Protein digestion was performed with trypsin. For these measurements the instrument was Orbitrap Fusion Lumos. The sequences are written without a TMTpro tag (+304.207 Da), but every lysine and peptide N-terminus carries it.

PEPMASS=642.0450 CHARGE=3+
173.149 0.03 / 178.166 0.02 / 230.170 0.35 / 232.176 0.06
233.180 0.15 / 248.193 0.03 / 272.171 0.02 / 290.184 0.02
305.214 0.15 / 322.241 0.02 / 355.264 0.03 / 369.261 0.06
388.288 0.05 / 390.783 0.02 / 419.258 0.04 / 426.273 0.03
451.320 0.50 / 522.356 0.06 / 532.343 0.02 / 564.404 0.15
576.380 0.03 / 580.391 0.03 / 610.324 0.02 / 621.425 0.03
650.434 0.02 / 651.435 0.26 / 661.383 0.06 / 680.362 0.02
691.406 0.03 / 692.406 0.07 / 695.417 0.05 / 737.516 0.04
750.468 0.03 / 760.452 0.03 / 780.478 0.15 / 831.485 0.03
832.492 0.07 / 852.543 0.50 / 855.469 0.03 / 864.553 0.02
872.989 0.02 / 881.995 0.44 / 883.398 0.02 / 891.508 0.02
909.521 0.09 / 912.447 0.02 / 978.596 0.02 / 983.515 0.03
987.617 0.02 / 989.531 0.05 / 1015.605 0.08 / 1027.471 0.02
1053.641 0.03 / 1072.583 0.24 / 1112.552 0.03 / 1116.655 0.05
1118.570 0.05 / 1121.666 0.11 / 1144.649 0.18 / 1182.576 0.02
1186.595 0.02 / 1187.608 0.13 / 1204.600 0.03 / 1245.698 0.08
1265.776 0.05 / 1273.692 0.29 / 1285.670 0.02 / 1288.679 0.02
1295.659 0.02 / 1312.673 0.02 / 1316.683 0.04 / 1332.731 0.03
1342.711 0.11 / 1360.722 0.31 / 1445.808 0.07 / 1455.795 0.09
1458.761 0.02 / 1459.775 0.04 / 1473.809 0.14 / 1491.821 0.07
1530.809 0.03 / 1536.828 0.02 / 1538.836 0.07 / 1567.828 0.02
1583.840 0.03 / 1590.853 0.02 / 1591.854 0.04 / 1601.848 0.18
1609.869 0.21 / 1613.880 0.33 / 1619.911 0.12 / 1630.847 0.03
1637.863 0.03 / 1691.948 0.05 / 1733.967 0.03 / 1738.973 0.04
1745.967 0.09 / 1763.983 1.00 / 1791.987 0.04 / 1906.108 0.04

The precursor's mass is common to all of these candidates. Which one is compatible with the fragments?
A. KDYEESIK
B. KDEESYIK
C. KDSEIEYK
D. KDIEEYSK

The answer is A, KDYEESIK. Count the b and y ions that match: 15 for A, 9 for B, 7 for C and 7 for D.

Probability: 0.99
Assigned peaks: 852.543 is b2, 451.320 is y1, 1360.722 is b6, 1273.692 is b5, 651.435 is y3, 1072.583 is y6, 1144.649 is b4, 564.404 is y2, 305.214 is whole tag, 780.478 is y4, 1473.809 is b7, 1187.608 is y7, 1342.711 is b6-H2O, 1455.795 is b7-H2O, 909.521 is y5, 1245.698 is a5, 1015.605 is b3, 1445.808 is a7, 369.261 is b1^2, 1116.655 is a4, 737.516 is b1, 1332.731 is a6, 987.617 is a3, 891.508 is y5-H2O